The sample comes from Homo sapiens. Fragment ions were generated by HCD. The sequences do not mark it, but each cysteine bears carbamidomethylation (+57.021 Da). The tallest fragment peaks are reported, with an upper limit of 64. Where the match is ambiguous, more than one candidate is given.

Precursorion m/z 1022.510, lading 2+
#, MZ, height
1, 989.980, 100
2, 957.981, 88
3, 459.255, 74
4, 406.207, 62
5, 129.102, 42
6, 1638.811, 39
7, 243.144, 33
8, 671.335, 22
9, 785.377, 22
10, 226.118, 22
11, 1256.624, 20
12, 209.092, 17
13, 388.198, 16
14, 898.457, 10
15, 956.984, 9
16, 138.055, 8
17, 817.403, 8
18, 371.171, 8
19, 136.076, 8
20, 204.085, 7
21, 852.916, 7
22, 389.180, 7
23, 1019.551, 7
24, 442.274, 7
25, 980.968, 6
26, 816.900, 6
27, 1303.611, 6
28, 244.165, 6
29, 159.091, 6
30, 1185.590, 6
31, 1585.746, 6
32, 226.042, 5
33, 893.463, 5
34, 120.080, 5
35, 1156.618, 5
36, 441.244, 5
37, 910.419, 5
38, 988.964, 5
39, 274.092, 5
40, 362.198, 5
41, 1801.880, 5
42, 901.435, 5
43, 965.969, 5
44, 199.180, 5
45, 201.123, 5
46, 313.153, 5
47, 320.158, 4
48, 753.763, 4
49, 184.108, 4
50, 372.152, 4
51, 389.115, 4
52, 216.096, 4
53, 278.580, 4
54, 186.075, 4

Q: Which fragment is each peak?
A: 362.198: y3 +SQK; 459.255: y4 +P; 671.335: y6 +PD; 785.377: y7 +N; 898.457: y8 +L; 1185.590: y10 +TW; 1256.624: y11 +A; 1638.811: y15; 1801.880: y16 +Y; 901.435: y16 2+; 243.144: b2 +NK; 406.207: b3 +Y; 1585.746: b14; 129.102: y1-H2O; 441.244: y4-H2O; 956.984: y17-NH3 2+; 226.118: b2-NH3; 388.198: b3-H2O; 389.180: b3-NH3; 216.096: internal SQ; 136.076: Imm-Y; 159.091: Imm-W

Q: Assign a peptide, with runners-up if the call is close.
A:
#1 NKYPDAVATWLNPDPSQK, near certain, 99%

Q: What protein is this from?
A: Osteopontin (SPP1, P10451), residues 34 to 51.

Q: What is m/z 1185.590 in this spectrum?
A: The ion y10 gives the peak at m/z 1185.590; it corresponds to the last 10 residues (TWLNPDPSQK), charge 1+.

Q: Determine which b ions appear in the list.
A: b2, b3 and b14.

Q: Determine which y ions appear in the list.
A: y3, y4, y6, y7, y8, y10, y11, y15 and y16.